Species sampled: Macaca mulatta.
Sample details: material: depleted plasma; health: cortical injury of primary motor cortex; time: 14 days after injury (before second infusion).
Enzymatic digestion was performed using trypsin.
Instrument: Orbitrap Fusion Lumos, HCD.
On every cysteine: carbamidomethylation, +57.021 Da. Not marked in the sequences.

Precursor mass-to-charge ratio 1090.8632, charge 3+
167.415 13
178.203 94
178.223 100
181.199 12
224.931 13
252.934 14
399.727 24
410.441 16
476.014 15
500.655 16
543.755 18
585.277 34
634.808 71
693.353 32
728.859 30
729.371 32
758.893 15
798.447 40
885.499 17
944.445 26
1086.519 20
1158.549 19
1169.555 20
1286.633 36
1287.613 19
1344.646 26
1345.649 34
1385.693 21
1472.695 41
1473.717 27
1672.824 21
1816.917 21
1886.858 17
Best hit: [+42.0106]-SAEREVTEAATVVAAAEAGAGEDASSPPAKTER (prob. 90%)
PTMs: acetylation on the N-terminus | Intensity explained: 52% | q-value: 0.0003 | Species: Macaca mulatta
Peak annotations:
m/z 399.727: y7++
m/z 543.755: b10++
m/z 585.277: b11-H2O++
m/z 634.808: b12-H2O++
m/z 693.353: b13++
m/z 728.859: b14++
m/z 798.447: y7
m/z 944.445: b8
m/z 1086.519: b10
m/z 1169.555: b11-H2O
m/z 1286.633: b12
m/z 1287.613: y12
m/z 1344.646: y13
m/z 1345.649: y13 isotope
m/z 1385.693: b13
m/z 1472.695: y15